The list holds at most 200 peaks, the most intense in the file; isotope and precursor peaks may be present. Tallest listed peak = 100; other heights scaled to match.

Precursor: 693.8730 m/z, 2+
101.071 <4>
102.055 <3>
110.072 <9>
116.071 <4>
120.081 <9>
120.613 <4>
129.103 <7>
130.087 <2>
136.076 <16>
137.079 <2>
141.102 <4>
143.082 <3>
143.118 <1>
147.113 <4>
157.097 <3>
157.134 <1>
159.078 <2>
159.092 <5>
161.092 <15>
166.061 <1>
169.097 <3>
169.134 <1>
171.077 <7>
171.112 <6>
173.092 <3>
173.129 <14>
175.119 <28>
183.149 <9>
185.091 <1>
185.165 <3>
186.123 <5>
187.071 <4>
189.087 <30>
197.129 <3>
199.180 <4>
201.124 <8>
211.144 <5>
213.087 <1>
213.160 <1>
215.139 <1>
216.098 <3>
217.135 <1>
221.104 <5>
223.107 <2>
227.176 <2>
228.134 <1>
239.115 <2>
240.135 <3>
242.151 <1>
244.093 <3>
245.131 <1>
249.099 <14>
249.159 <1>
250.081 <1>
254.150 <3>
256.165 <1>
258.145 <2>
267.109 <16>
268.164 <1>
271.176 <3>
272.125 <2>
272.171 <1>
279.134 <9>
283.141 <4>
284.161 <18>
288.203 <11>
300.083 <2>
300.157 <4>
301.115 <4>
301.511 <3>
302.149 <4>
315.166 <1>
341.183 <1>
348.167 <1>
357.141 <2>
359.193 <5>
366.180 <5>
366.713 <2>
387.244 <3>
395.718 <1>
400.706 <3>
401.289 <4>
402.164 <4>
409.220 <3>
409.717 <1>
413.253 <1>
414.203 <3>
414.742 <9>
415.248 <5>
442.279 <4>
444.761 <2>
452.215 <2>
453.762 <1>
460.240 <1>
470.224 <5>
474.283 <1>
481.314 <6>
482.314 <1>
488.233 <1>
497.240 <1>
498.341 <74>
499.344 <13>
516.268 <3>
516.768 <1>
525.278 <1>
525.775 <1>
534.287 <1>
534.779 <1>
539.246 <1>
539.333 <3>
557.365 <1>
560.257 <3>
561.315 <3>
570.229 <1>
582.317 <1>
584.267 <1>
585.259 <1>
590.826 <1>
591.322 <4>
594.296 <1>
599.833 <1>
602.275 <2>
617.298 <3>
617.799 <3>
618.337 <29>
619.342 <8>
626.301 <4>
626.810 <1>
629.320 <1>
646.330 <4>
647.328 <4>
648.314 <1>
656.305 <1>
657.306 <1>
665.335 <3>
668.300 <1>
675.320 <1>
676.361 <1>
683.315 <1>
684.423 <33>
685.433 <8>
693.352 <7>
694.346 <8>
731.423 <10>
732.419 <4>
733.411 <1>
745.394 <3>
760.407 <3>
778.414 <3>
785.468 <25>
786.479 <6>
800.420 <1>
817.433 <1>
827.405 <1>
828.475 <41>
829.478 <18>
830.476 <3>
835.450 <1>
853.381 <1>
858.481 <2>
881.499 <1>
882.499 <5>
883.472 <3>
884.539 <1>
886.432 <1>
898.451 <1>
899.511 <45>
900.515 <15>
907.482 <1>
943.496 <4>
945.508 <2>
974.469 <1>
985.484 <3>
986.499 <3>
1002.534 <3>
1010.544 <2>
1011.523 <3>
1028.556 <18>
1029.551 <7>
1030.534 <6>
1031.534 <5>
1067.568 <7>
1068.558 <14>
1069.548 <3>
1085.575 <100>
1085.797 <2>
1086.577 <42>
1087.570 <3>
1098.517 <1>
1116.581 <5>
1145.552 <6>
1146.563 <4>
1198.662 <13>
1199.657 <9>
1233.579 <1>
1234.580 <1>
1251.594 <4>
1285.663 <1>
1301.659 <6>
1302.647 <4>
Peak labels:
ion	m/z
y1	175.119
y2	288.203
y3	401.289
y4	498.341
y5	684.423
y6	785.468
y7	899.511
y8	1028.556
y9	1085.575
y10	1198.662
y10^2+	599.833
b2	189.087
b4	359.193
b5	488.233
b6	602.275
y2-NH3	271.176
y4-NH3	481.314
y7-H2O	881.499
y8-H2O	1010.544
y8-NH3	1011.523
y9-H2O	1067.568
y9-NH3	1068.558
y9-H2O^2+	534.287
y9-NH3^2+	534.779
y10-H2O^2+	590.826
y10-NH3^2+	591.322
b2-H2O	171.077
b3-H2O	284.161
b4-H2O	341.183
b5-H2O	470.224
b6-H2O	584.267
a2	161.092
a5	460.240
internal-IG-CO	143.118
internal-GE-CO	159.078
internal-IG	171.112
internal-SI-CO	173.129
internal-PI-CO	183.149
internal-GE	187.071
internal-II-CO	199.180
internal-SI	201.124
internal-PI	211.144
internal-NT	216.098
internal-II	227.176
internal-SIG-H2O	240.135
internal-EN	244.093
internal-SIG	258.145
internal-IGE	300.157
internal-GEN	301.115
internal-GENT	402.164
immonium E	102.055
immonium W	159.092
y4-NH3 isotope	482.314
y4 isotope	499.344
y6 isotope	786.479
y7 isotope	900.515
y8 isotope	1029.551
y9 isotope	1086.577
y10 isotope	1199.657
Possible identities:
#1 TSIGENTWPIIR, 99%
Molecular formula: C62H99N17O19; Mass error: +0.8 ppm; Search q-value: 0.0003; Source protein: Serine racemase (SRR, A0A8V1AI43); Neutral mass: 1385.731 Da; Residues the ladder does not order: T1-S2

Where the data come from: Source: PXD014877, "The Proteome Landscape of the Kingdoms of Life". Sample conditions: organism: Gallus gallus; fraction: high-pH fraction 7. Proteins were subjected to digestion with trypsin. Instrument: Q Exactive; fragmentation: HCD.